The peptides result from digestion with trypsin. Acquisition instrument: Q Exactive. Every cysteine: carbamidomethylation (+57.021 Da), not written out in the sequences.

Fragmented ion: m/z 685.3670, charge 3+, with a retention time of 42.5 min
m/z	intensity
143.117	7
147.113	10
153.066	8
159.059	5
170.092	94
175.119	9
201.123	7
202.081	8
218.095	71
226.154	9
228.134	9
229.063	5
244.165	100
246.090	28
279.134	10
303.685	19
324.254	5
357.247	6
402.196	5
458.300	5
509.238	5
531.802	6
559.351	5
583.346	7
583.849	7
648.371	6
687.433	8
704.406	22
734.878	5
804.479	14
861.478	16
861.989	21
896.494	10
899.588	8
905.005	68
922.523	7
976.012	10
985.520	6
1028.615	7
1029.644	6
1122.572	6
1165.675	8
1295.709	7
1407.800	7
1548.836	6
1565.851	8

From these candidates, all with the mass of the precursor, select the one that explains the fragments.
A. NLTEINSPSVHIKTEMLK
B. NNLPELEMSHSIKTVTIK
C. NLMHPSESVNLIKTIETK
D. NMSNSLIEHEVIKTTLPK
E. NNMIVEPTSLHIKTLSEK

Chosen: D (NMSNSLIEHEVIKTTLPK).

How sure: 99%
Peak annotations: 147.113 y1, 201.123 int. SL, 202.081 int. SN, 218.095 a2, 226.154 y2-H2O, 229.063 b2-NH3, 244.165 y2, 246.090 b2, 357.247 y3, 402.196 int. SNSL, 458.300 y4, 559.351 y5, 583.346 y10 2+, 583.849 y10 2+ 13C, 687.433 y6, 704.406 y12 2+, 804.479 y14 2+, 861.478 y15 2+, 896.494 y16-NH3 2+, 899.588 y8, 905.005 y16 2+, 1028.615 y9, 1165.675 y10, 1407.800 y12